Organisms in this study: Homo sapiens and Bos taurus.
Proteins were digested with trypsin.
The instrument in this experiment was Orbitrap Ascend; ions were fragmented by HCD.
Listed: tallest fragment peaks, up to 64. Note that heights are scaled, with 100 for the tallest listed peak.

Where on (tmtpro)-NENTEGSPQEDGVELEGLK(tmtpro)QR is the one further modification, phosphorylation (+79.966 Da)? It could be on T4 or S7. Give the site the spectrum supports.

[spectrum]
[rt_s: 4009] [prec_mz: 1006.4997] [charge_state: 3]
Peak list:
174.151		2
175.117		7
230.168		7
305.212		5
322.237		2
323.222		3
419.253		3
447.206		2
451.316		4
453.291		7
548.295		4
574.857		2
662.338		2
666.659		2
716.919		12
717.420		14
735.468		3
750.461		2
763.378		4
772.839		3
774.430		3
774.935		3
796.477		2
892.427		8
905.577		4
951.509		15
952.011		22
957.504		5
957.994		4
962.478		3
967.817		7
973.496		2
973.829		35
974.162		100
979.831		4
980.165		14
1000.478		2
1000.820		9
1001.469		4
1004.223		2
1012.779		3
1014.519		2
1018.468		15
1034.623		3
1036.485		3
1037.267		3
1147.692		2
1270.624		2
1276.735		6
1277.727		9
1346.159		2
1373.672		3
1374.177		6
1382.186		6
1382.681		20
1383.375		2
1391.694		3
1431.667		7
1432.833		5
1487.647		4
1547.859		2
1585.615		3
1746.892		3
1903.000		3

Fits S7, not T4: b4 at 763.378 and b5 at 892.427. The modification resides on S7; written in full, (tmtpro)-NENTEGS(ph)PQEDGVELEGLK(tmtpro)QR.

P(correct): 90%
Ion assignments:
y1: 175.117
y3: 735.468
y5: 905.577
y5 2+: 453.291
y6: 1034.623
y7: 1147.692
y8: 1276.735
y10: 1432.833
y10 2+: 716.919
y11: 1547.859
y11 2+: 774.430
y14 2+: 951.509
b1: 419.253
b2: 548.295
b3: 662.338
b4: 763.378
b5: 892.427
b11: 1585.615
y16-H3PO4 2+: 1014.519
b7-H3PO4: 1018.468
b11-H3PO4: 1487.647
precursor-H3PO4 3+: 973.829
precursor-H2O 3+: 1000.478
precursor-NH3 3+: 1000.820
whole tag: 305.212
y10 2+ isotope: 717.420
y11 2+ isotope: 774.935
y14 2+ isotope: 952.011
precursor-H3PO4 3+ isotope: 974.162